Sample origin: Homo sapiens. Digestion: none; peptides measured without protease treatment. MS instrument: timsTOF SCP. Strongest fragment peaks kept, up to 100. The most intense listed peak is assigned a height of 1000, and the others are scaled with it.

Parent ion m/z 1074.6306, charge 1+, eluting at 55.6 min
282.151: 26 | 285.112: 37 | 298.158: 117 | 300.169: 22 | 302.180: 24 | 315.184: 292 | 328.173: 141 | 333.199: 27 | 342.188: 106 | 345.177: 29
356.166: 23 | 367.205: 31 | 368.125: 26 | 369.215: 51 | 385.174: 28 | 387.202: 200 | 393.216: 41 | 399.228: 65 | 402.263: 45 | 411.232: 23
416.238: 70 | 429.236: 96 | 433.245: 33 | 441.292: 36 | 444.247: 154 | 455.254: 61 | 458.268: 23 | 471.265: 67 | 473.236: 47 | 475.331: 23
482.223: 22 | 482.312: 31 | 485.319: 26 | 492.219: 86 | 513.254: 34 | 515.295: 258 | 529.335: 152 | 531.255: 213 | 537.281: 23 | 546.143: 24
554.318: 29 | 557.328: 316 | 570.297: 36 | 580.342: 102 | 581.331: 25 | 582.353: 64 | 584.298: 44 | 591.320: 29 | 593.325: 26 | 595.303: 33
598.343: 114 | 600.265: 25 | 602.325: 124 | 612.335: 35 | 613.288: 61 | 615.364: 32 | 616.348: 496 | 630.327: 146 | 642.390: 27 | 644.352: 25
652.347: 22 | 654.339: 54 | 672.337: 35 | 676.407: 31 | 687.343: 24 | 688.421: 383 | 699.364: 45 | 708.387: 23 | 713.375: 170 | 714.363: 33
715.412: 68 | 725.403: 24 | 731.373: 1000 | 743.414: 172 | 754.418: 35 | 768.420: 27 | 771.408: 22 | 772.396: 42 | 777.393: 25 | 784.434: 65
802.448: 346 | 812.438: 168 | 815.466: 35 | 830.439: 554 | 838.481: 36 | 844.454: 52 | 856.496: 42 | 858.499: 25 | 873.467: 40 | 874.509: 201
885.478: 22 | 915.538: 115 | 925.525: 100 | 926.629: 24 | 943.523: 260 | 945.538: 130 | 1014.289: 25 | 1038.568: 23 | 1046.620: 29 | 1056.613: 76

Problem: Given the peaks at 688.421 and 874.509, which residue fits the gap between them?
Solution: Measured gap 186.088 versus residue mass 186.079: a match to tryptophan (W).

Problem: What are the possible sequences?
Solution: SLWKTDVIL, secure

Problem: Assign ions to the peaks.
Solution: 688.421 (y6); 874.509 (y7); 387.202 (b3); 515.295 (b4); 616.348 (b5); 731.373 (b6); 830.439 (b7); 943.523 (b8); 856.496 (y7-H2O); 598.343 (b5-H2O); 812.438 (b7-H2O); 925.525 (b8-H2O); 802.448 (a7); 915.538 (a8); 1056.613 (precursor-H2O); 300.169 (int(LW)); 315.184 (int(WK)); 345.177 (int(KTD)); 429.236 (int(TDVI)); 444.247 (int(KTDV)); 531.255 (int(WKTD))